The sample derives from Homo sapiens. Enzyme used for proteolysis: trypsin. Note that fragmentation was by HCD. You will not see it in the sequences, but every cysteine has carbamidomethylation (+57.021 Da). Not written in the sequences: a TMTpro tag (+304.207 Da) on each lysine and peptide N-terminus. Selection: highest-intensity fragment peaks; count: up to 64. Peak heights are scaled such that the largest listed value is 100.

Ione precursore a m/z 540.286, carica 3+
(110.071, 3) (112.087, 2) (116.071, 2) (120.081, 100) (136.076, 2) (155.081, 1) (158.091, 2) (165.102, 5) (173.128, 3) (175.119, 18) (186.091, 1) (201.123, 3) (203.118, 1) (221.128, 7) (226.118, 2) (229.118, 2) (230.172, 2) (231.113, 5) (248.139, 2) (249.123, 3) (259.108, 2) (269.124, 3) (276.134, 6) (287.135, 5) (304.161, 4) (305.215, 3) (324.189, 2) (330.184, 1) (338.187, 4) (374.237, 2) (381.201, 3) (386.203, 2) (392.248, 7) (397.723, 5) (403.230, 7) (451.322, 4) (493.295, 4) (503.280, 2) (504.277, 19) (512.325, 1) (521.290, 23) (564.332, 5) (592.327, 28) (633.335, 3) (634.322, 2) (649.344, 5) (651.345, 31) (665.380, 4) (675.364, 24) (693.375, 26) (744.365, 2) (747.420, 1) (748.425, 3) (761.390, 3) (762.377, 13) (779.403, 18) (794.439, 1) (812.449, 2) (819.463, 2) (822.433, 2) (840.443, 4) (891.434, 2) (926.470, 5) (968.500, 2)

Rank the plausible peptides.
1) SEATFQFTVER (very high)

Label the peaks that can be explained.
175.119: y1+
304.161: y2+
403.230: y3+
504.277: y4+
651.345: y5+
779.403: y6+
926.470: y7+
392.248: b1+
521.290: b2+
592.327: b3+
693.375: b4+
840.443: b5+
968.500: b6+
158.091: y1-NH3+
287.135: y2-NH3+
386.203: y3-NH3+
633.335: y5-H2O+
634.322: y5-NH3+
761.390: y6-H2O+
762.377: y6-NH3+
381.201: y6-H2O++
503.280: b2-H2O+
675.364: b4-H2O+
822.433: b5-H2O+
493.295: a2+
564.332: a3+
665.380: a4+
812.449: a5+
173.128: int. TV-CO
201.123: int. TV
221.128: int. TF-CO
229.118: int. VE
231.113: int. TF-H2O
248.139: int. FQ-CO
249.123: int. TF
276.134: int. FQ
112.087: immonium R-NH3
120.081: immonium F
305.215: whole tag

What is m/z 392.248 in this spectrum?
The ion b1+ accounts for m/z 392.248: the first residue (S), charge 1+.

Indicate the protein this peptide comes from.
Ubiquitin carboxyl-terminal hydrolase 7 (USP7, Q93009), residues 67 to 77.

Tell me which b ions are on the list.
b1, b2, b3, b4, b5 and b6.